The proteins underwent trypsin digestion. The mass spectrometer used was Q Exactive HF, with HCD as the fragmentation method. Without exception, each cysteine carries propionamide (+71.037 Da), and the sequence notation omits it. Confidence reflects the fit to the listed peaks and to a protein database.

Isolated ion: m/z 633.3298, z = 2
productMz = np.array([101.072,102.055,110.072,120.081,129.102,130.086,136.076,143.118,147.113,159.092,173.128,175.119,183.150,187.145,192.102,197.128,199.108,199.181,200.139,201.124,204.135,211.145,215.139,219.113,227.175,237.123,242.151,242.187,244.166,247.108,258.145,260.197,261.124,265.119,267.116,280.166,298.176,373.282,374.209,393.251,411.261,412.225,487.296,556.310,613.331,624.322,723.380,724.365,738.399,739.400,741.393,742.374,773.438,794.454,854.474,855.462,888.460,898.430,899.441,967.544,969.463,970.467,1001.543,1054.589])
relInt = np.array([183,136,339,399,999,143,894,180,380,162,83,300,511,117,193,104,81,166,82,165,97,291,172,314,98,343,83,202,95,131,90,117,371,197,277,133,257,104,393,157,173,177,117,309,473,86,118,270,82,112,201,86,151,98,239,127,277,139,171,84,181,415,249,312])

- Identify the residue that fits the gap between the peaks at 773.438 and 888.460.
  Observed difference: 115.022. Matching residue: aspartate (D). Residue mass: 115.027.

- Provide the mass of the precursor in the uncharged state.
  By the relation M = (m/z − 1.00728) × 2, M is 1264.645 Da.

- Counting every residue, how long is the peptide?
  Number of residues: 10.

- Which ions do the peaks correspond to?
  147.113 → y(1) +K
773.438 → y(6)
888.460 → y(7) +D
1001.543 → y(8) +L
265.119 → b(2) +YT
129.102 → y(1)-H2O
130.086 → y(1)-NH3
258.145 → y(2)-NH3
247.108 → b(2)-H2O
237.123 → a(2)
624.322 → precursor-H2O++
101.072 → imm Q
110.072 → imm H
120.081 → imm F
136.076 → imm Y

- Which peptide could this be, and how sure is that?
  YTLDTFLHQK (confident)

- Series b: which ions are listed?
  b2.

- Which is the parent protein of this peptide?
  A-kinase anchor protein 11 (AKAP11, Q9UKA4), residues 154 to 163.

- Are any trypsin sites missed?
  The peptide contains none.